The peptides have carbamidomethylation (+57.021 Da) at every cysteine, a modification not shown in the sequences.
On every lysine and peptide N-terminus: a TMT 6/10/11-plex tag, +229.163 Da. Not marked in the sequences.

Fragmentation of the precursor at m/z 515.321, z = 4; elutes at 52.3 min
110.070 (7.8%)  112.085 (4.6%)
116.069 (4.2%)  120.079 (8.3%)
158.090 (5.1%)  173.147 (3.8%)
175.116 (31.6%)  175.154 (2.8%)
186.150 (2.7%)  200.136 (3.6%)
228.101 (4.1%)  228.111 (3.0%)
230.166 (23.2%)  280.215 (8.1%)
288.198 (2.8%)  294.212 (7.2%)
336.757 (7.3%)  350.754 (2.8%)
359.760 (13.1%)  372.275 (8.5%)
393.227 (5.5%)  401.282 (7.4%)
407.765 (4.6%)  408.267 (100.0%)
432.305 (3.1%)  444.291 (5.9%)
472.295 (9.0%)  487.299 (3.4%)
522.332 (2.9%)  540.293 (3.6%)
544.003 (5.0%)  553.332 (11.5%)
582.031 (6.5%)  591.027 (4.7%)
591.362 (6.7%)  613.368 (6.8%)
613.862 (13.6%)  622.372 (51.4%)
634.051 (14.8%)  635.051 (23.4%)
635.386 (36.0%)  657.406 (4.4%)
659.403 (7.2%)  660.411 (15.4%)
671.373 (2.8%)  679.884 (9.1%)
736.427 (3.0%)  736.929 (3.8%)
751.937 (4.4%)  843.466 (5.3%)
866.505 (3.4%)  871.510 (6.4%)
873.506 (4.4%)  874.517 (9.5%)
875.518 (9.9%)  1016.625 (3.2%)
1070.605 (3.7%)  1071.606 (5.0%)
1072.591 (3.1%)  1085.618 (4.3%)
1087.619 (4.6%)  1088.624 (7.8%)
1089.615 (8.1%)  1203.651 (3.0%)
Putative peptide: KLDQVEKELLR
Estimated probability: 99%
Runners-up: none in contention
PTMs: only the fixed ones | Calculated mass: 2057.2817 Da | Intensity explained: 52% | Backbone bonds with an ion: 8 of 10 | Observed mass: 2057.255 Da | Residues whose order the peaks leave open: V5-E6, K7-E8
Peak annotations:
408.267 b3++
622.372 y8++
175.116 y1+
230.166 intact tag
613.862 y8-NH3++
553.332 b8+++
679.884 y9++
472.295 b4++
401.282 y3+
294.212 b1++
613.368 y8-H2O++
591.362 b9+++ isotope
444.291 y5++
158.090 y1-NH3+
591.027 b9+++
112.085 imm. R-NH3
736.929 y10++ isotope
487.299 int EK
736.427 y10++
671.373 y9-NH3++
288.198 y2+
350.754 b2++

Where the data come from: The sample under study is from Mus musculus. The sample: run type: fraction series; material: striatum; mixed conditions: vehicle + L-dopa and sitagliptin + L-dopa; fraction: fraction 09. Cleaved with trypsin. Instrument = Orbitrap Exploris 240; fragmentation = HCD.